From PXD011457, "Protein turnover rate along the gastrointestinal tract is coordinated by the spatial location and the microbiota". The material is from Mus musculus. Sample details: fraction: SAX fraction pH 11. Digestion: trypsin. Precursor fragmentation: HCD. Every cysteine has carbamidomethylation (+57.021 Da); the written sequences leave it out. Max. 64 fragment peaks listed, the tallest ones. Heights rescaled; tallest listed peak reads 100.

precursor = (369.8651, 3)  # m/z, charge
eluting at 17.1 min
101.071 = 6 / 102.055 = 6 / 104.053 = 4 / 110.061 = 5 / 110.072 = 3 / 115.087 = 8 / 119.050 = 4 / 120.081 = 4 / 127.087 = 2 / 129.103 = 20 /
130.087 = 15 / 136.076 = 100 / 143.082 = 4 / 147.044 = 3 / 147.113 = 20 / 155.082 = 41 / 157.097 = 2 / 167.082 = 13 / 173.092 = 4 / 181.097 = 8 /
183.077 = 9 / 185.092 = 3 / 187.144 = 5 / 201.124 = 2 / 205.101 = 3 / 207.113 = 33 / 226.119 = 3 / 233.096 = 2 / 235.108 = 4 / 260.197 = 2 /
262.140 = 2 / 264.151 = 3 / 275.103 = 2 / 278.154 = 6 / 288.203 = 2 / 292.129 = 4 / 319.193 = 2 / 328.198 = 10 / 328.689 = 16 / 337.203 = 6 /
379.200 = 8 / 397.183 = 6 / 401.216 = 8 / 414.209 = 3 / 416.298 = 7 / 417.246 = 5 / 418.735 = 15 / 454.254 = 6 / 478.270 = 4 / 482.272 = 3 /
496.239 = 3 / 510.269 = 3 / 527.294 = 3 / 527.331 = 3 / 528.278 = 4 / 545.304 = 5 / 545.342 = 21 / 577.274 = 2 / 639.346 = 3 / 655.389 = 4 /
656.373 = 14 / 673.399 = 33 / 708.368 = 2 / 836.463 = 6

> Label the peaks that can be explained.
y1 = 147.11, y2 = 260.20, y3 = 416.30, y4 = 545.34, y5 = 673.40, y5++ = 337.20, y6 = 836.46, y6++ = 418.74, y7++ = 454.25, y1-H2O = 129.10, y1-NH3 = 130.09, y4-H2O = 527.33, y5-H2O = 655.39, y5-NH3 = 656.37, y5-H2O++ = 328.20, y5-NH3++ = 328.69, b2-H2O = 183.08, a1 = 102.06, a2 = 173.09, internal AA-CO = 115.09, internal AA = 143.08, internal AY-CO = 207.11, internal AY = 235.11, internal YQ = 292.13, internal QER = 414.21, internal QERL = 527.29, internal YQER = 577.27, immonium Q = 101.07, immonium Y = 136.08

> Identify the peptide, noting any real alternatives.
EAAYQERLK (99%)

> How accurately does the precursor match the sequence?
Error +1.3 ppm vs. calculated m/z 369.8646.

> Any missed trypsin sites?
1 found, after R7.

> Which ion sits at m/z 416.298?
The ion y3 accounts for m/z 416.298: the last 3 residues (RLK), charge 1+.